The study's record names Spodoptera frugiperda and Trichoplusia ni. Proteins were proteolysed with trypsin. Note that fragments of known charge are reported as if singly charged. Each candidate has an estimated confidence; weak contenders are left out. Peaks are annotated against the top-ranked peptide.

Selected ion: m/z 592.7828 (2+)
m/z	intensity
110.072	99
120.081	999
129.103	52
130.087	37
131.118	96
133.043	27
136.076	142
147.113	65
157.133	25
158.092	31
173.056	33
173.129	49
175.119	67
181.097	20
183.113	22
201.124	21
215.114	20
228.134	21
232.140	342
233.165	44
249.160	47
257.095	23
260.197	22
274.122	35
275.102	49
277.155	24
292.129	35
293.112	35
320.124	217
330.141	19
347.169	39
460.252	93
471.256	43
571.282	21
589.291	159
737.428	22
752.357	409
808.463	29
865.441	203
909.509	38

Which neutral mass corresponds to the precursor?
The expression (m/z − 1.00728) × 2 evaluates to 1183.551 Da.

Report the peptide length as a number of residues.
Its length is 10 residues.

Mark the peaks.
120.081 [immonium F]; 136.076 [immonium Y]; 158.092 [y1-NH3+]; 173.056 [b2+]; 175.119 [y1+]; 215.114 [y2-NH3+]; 232.140 [y2+]; 249.160 [int LY-CO]; 275.102 [int YE-H2O]; 277.155 [int LY]; 292.129 [a3+]; 293.112 [int YE]; 320.124 [b3+]; 330.141 [y3-NH3+]; 347.169 [y3+]; 460.252 [y4+]; 571.282 [y5-H2O+]; 589.291 [y5+]; 752.357 [y6+]; 865.441 [y7+]

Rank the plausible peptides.
DGFLYELDGR
P(correct): 99%
Also possible: n/a

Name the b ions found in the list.
b2 and b3.